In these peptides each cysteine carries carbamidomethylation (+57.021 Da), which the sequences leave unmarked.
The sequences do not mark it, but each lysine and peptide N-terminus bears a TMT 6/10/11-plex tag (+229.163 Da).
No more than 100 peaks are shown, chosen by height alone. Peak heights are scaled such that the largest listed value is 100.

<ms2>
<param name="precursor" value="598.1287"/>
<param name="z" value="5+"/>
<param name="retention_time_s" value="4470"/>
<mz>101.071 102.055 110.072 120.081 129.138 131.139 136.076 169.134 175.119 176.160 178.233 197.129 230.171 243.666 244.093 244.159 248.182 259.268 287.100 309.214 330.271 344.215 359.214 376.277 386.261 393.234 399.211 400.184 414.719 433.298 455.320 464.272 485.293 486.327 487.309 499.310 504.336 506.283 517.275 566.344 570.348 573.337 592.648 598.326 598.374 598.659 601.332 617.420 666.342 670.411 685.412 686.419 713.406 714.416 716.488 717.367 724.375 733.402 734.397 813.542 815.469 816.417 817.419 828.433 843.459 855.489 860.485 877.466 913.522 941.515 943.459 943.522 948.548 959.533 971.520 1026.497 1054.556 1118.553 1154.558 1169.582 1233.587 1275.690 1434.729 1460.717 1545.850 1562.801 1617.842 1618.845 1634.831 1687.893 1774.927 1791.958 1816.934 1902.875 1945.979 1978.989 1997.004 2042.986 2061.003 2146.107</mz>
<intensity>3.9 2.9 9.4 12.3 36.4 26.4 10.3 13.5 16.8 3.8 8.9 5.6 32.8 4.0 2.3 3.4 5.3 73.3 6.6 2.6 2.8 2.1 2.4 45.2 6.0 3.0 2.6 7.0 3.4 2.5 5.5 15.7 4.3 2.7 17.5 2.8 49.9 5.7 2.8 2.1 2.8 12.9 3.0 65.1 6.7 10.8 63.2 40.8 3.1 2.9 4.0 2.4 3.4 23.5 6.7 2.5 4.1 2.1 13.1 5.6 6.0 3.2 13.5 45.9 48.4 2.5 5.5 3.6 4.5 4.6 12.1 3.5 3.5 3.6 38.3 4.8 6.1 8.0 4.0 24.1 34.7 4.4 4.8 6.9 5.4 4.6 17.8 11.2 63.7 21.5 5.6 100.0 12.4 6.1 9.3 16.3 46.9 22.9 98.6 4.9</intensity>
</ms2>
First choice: YAHLEQM[Oxidation]DPKEEDIPVLQK
Confidence: 99%
Next best: none found
Calculated monoisotopic mass: 2985.6090 Da
Mass error: -0.6 ppm
Backbone bonds with an ion: 17 of 18
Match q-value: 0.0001
From protein: Uncharacterized protein YpgR (ypgR, P54169)
Residues: 224-242
Species: Bacillus subtilis
Precursor neutral mass: 2985.607 Da
Order not shown by the fragments: P9-K10
What each peak is: 101.071 = imm(Q) | 102.055 = imm(E) | 110.072 = imm(H) | 129.138 = reporter ion | 131.139 = reporter ion | 136.076 = imm(Y) | 169.134 = int PV-CO | 197.129 = int PV | 230.171 = cleaved tag | 244.159 = y_2-NH3^2+ | 309.214 = y_3^2+ | 376.277 = y_1 | 393.234 = b_1 | 455.320 = int PK | 464.272 = b_2 | 486.327 = y_2-H2O | 487.309 = y_2-NH3 | 504.336 = y_2 | 570.348 = int DPK | 573.337 = a_3 | 601.332 = b_3 | 617.420 = y_3 | 686.419 = a_4 | 713.406 = int PKEE | 714.416 = b_4 | 716.488 = y_4 | 813.542 = y_5 | 815.469 = a_5 | 828.433 = b_17^3+ | 843.459 = b_5 | 941.515 = int PKEEDI | 943.522 = a_6 | 971.520 = b_6 | 1054.556 = b_7-CH4SO | 1118.553 = b_7 | 1169.582 = b_8-CH4SO | 1233.587 = b_8 | 1687.893 = b_10 | 1816.934 = b_11 | 1945.979 = b_12 | 1997.004 = b_13-CH4SO | 2042.986 = b_13-H2O | 2061.003 = b_13

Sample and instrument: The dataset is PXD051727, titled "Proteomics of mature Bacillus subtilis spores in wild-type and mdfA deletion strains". Origin (species): Bacillus subtilis PY79. Conditions of this sample: strain: PY79; material: mature spores; extract: high pH reversed-phase peptide fraction; fraction: 3. The protease here was trypsin. The mass spectrometer was Orbitrap Fusion.